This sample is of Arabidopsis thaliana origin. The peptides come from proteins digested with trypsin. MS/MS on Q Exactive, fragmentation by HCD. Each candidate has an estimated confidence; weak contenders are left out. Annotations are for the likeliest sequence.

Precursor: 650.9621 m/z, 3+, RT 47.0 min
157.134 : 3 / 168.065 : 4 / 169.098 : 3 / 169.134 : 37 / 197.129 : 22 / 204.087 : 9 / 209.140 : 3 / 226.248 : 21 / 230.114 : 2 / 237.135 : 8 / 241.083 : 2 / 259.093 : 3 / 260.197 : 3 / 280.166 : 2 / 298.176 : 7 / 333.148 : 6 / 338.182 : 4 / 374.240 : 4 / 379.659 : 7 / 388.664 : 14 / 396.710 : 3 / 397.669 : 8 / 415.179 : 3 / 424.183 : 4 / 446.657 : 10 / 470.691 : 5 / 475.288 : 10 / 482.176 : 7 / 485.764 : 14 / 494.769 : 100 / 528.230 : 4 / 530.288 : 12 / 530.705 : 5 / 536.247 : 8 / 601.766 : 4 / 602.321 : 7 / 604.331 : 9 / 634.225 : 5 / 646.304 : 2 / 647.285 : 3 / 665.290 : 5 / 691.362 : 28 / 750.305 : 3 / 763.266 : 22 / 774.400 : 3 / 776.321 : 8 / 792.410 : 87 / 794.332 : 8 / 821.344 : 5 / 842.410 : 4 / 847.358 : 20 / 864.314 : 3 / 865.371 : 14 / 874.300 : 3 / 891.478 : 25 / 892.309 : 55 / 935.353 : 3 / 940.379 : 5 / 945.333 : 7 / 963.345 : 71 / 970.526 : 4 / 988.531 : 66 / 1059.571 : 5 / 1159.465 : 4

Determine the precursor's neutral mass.
1949.864 Da, calculated as (m/z − 1.00728) × 3.

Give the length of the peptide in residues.
Number of residues: 17.

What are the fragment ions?
494.769 y9++ | 792.410 y7 | 963.345 b8 | 988.531 y9 | 892.309 b7 | 169.134 int. PV-CO | 691.362 y6 | 891.478 y8 | 763.266 b6 | 197.129 int. PV | 865.371 b8-H3PO4 | 485.764 y9-H2O++ | 530.288 y10++ | 475.288 y4 | 446.657 b7++ | 604.331 y5 | 536.247 b5-H3PO4 | 794.332 b7-H3PO4 | 237.135 b2 | 397.669 b7-H3PO4++ | 298.176 int. PVT | 482.176 b8++ | 945.333 b8-H2O | 333.148 b6-H3PO4++ | 530.705 b9++ | 634.225 b5 | 665.290 b6-H3PO4 | 1059.571 y10 | 970.526 y9-H2O | 374.240 y3 | 1159.465 b10 | 338.182 b3 | 259.093 int. EE | 209.140 a2 | 260.197 y2 | 874.300 b7-H2O | 774.400 y7-H2O | 864.314 a7 | 169.098 int. AP | 935.353 a8 | 396.710 y7++ | 280.166 int. PVT-H2O | 241.083 int. EE-H2O

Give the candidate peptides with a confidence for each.
HVTS(ph)EEEAPVTSETNLK
Assignment confidence: 0.90
Alternative assignments: HVT(ph)SEEEAPVTSETNLK (0.05)
Too few site-determining ions to place the modification firmly.

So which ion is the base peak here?
m/z 494.769: y9++, the last 9 residues (PVTSETNLK), charge 2+.

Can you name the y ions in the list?
y2, y3, y4, y5, y6, y7, y8, y9 and y10.

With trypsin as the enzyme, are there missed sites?
No site was missed.